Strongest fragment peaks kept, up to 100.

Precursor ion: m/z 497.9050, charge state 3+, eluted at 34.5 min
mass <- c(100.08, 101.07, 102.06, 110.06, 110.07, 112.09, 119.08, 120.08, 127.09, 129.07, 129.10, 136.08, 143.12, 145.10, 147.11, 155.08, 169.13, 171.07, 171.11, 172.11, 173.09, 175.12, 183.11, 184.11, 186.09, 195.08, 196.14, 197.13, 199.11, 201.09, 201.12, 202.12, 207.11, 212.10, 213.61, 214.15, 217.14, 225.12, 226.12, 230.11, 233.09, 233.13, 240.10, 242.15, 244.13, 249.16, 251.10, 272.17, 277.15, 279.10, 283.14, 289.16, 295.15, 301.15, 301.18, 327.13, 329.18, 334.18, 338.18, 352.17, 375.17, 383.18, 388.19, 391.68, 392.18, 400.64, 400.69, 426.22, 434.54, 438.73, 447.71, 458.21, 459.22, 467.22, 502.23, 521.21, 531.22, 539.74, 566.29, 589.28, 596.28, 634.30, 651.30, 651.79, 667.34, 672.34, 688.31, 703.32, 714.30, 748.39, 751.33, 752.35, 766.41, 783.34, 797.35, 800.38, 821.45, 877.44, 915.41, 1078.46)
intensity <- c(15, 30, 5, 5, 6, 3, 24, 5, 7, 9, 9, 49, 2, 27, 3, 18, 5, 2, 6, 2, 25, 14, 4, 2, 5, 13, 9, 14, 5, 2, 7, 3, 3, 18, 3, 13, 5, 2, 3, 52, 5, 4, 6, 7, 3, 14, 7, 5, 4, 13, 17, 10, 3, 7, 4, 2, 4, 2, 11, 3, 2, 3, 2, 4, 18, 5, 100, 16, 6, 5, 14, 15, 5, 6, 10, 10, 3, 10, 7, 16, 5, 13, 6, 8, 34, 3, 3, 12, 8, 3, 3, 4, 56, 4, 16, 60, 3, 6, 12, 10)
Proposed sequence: ATQIYDPNYHNR - 99%
PTMs: none | Molecular formula: C65H94N20O21 | Calculated mass: 1490.6902 Da | Intensity explained: 54% | Bonds covered: 10 of 11 | Taxon: Marchantia polymorpha | Observed mass: 1490.693 Da
Peak assignments:
  175.12 y1
  289.16 y2
  426.22 y3
  213.61 y3++
  589.28 y4
  295.15 y4++
  703.32 y5
  352.17 y5++
  800.38 y6
  400.69 y6++
  915.41 y7
  458.21 y7++
  1078.46 y8
  539.74 y8++
  596.28 y9++
  173.09 b2
  301.15 b3
  783.34 y6-NH3
  392.18 y6-NH3++
  531.22 y8-NH3++
  651.30 y10-H2O++
  651.79 y10-NH3++
  155.08 b2-H2O
  283.14 b3-H2O
  145.10 a2
  184.11 int PN-CO
  212.10 int PN
  214.15 int QI-CO
  242.15 int QI
  249.16 int IY-CO
  251.10 int YD-CO
  277.15 int IY
  279.10 int YD
  327.13 int DPN
  375.17 int PNY
  101.07 immonium Q
  110.07 immonium H
  112.09 immonium R-NH3
  136.08 immonium Y
Probable second peptide in the scan: TQVTVEYR, 2+, precursor 498.26. Ions: b2 230.11, b3 329.18, y2 338.18, y3 467.22, y4 566.29, y5 667.34, y6 766.41

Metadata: Origin (species): Marchantia polymorpha. Sample conditions: run type: fraction series; material: thallus with rhizoids; pooled conditions: Tak-1, Tak-2, Mpfer-1, Mpmri-1; extract: strong cation exchange fractionation; fraction: SCX fraction 7. The digest was prepared with trypsin. Mass spectrometer Q Exactive Plus, fragmentation HCD.